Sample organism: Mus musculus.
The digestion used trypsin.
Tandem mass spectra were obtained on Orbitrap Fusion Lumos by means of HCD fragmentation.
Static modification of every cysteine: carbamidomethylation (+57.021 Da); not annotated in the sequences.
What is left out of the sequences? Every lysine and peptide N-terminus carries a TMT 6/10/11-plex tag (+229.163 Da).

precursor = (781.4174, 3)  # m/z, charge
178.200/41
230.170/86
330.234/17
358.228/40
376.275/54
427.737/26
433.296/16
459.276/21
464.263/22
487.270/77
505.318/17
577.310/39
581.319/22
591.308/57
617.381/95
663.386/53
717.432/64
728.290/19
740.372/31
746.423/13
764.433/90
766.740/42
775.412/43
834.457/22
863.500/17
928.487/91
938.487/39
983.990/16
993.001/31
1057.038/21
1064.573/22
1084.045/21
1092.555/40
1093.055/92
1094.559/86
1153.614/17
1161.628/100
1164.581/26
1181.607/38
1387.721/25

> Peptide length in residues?
18 amino acid residues.

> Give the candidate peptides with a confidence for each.
QEPNRTPEPGGSVTGTEK (0.99)

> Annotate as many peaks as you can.
230.170 whole tag, 330.234 a1, 358.228 b1, 376.275 y1, 427.737 b5²⁺, 459.276 a2, 487.270 b2, 505.318 y2, 581.319 y10²⁺, 591.308 b8²⁺, 663.386 y4, 740.372 b12²⁺, 746.423 y5-H2O, 764.433 y5, 775.412 parent-H2O³⁺, 863.500 y6, 928.487 y16²⁺, 938.487 b6-NH3, 983.990 b17²⁺, 993.001 y17²⁺, 1064.573 y9, 1153.614 a8, 1161.628 y10, 1164.581 b8-NH3, 1181.607 b8, 1387.721 y12

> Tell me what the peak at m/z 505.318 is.
Ion y2 is the peak at m/z 505.318: the last 2 residues (EK), charge 1+.

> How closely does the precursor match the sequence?
m/z calculated: 781.4166. Resulting error: +1.0 ppm.

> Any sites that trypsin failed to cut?
1 skipped, after R5.

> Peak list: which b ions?
b1, b2, b5, b8, b12 and b17.